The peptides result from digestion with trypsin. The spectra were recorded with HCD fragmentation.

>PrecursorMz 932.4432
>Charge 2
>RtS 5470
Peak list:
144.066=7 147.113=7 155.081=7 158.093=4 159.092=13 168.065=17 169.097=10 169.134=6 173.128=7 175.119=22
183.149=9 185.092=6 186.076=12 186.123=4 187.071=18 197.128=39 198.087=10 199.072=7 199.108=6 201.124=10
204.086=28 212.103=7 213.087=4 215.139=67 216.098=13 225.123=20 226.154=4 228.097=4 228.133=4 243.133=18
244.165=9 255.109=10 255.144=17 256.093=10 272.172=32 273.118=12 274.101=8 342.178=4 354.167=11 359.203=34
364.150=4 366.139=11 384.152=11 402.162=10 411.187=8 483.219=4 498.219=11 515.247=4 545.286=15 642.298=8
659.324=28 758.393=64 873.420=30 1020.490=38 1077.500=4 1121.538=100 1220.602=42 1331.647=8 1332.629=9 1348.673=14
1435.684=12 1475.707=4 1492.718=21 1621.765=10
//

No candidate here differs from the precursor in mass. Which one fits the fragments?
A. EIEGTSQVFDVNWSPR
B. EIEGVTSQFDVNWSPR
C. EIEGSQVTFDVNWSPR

(C)
b and y ion matches: 12 for A, 12 for B and 15 for C.

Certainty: 99%
Labelled peaks: {"y1-NH3": 158.093, "imm(W)": 159.092, "VT-CO internal": 173.128, "y1": 175.119, "SP internal": 185.092, "EG internal": 187.071, "SQ-H2O internal": 198.087, "VT internal": 201.124, "a2": 215.139, "SQ internal": 216.098, "b2-H2O": 225.123, "QV internal": 228.133, "b2": 243.133, "GSQ-H2O internal": 255.109, "y2-NH3": 255.144, "EGS-H2O internal": 256.093, "y2": 272.172, "GSQ internal": 273.118, "EGS internal": 274.101, "y3-NH3": 342.178, "b3-H2O": 354.167, "y3": 359.203, "TFD internal": 364.150, "EGSQ internal": 402.162, "b4-H2O": 411.187, "b5-H2O": 498.219, "y4": 545.286, "y5-NH3": 642.298, "y5": 659.324, "y6": 758.393, "y7": 873.420, "y8": 1020.490, "y9": 1121.538, "y10": 1220.602, "y11-NH3": 1331.647, "y11": 1348.673, "y12": 1435.684, "y13": 1492.718, "y14": 1621.765}